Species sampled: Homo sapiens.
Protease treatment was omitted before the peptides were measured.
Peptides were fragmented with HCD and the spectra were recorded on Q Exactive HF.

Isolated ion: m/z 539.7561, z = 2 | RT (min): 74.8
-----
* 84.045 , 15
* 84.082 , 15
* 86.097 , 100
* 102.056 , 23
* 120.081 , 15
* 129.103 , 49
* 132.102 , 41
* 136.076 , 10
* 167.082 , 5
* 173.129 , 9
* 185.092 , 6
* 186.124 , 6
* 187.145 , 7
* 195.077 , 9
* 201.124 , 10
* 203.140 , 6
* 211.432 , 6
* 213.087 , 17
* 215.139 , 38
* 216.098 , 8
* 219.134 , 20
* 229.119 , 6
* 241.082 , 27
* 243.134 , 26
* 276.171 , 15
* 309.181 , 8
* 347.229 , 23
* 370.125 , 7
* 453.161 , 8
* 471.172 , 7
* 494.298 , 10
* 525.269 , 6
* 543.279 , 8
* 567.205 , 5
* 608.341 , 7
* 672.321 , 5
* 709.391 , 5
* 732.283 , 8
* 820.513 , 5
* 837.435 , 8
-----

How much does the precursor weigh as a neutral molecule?
1077.498 Da, i.e. (m/z − 1.00728) × 2.

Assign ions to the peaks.
* 84.045 = a1
* 84.082 = Imm-K-NH3
* 86.097 = Imm-L/I
* 102.056 = Imm-E
* 120.081 = Imm-F
* 132.102 = y1
* 201.124 = y2-H2O
* 213.087 = a2
* 216.098 = internal-TN
* 219.134 = y2
* 241.082 = b2
* 276.171 = internal-FK
* 347.229 = y3
* 370.125 = b3
* 453.161 = b4-H2O
* 471.172 = b4
* 494.298 = y4
* 567.205 = b5-H2O
* 608.341 = y5
* 709.391 = y6
* 732.283 = b6

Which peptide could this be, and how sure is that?
[Gln->pyro-Glu]-QEETNFKSL
Confidence in the match: 99%
Next best: none found

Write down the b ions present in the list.
b2, b3, b4 and b6.

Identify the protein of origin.
Structural maintenance of chromosomes protein 4 (SMC4, Q9NTJ3), residues 567 to 575.

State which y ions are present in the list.
y1, y2, y3, y4, y5 and y6.

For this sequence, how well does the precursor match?
The expected m/z is 539.7562, making the error -0.2 ppm.